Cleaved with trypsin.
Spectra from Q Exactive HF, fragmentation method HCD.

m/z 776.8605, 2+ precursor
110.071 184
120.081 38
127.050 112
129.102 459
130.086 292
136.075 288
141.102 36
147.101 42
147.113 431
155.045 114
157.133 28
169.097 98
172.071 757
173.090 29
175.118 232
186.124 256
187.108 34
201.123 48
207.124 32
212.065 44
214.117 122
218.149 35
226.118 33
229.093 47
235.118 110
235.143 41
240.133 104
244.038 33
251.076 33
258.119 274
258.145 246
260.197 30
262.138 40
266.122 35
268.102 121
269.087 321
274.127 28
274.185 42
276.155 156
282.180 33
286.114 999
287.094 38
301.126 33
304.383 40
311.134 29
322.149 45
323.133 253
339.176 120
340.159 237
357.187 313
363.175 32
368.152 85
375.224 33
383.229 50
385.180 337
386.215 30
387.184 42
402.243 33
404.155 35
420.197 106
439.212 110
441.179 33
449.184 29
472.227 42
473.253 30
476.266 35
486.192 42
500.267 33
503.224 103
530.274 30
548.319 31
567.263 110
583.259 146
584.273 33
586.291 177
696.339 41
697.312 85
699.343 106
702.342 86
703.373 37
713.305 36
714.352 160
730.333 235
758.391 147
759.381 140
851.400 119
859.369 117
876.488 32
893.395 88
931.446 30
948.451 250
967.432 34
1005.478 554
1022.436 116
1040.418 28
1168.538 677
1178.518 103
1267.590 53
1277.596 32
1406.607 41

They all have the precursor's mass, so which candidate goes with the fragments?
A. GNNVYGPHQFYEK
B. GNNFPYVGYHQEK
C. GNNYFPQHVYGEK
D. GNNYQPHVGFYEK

Selected: A, GNNVYGPHQFYEK.

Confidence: very high, 99%
Marked peaks: {"286.114": "b3", "172.071": "b2", "1168.538": "y9", "1005.478": "y8", "129.102": "y1-H2O", "147.113": "y1", "385.180": "b4", "269.087": "b3-NH3", "357.187": "a4", "130.086": "y1-NH3", "136.075": "immonium Y", "258.119": "a3", "186.124": "int(NV-CO)", "948.451": "y7", "258.145": "y2-H2O", "110.071": "immonium H", "586.291": "y4", "714.352": "y5", "276.155": "y2", "214.117": "int(NV)", "268.102": "b3-H2O", "851.400": "y6", "155.045": "b2-NH3", "439.212": "y3", "235.118": "int(PH)", "420.197": "b8++", "368.152": "b4-NH3", "697.312": "y5-NH3", "1267.590": "y10", "229.093": "int(NN)", "696.339": "y5-H2O", "1406.607": "b12", "120.081": "immonium F", "266.122": "int(HQ)", "967.432": "b9", "207.124": "int(PH-CO)", "363.175": "int(PHQ)"}